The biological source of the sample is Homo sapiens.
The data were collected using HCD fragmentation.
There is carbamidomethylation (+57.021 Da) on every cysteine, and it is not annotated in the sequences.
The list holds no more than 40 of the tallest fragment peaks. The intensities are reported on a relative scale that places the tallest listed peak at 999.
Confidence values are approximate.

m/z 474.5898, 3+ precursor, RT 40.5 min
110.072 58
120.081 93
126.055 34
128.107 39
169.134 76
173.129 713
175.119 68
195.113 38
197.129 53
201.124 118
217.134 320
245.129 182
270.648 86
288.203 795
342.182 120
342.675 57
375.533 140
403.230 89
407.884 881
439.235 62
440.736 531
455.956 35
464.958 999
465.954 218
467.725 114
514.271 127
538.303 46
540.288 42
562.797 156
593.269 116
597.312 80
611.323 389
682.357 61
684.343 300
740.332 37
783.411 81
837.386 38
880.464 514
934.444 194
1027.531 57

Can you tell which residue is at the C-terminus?
That is arginine (R).

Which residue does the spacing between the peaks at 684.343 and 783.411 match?
Taking the difference yields 99.068, in agreement with valine (V), residue mass 99.068.

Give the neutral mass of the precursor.
From (m/z − 1.00728) × 3 we get 1420.748 Da.

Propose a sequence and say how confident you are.
SIPPFPVSGHDIR
Reliability: 0.99
Other possibilities: none

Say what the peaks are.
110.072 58 imm H
120.081 93 imm F
126.055 34 unknown
128.107 39 unknown
169.134 76 PV-CO internal
173.129 713 a2
175.119 68 y1
195.113 38 PP internal
197.129 53 PV internal
201.124 118 b2
217.134 320 PF-CO internal
245.129 182 PF internal
270.648 86 y4++
288.203 795 y2
342.182 120 PPF internal
342.675 57 y6++
375.533 140 y10+++
403.230 89 y3
407.884 881 y11+++
439.235 62 PPFP internal
440.736 531 y8++
455.956 35 unknown
464.958 999 unknown
465.954 218 unknown
467.725 114 unknown
514.271 127 y9++
538.303 46 PPFPV internal
540.288 42 y4
562.797 156 y10++
593.269 116 PVSGHD internal
597.312 80 y5
611.323 389 y11++
682.357 61 unknown
684.343 300 y6
740.332 37 unknown
783.411 81 y7
837.386 38 unknown
880.464 514 y8
934.444 194 unknown
1027.531 57 y9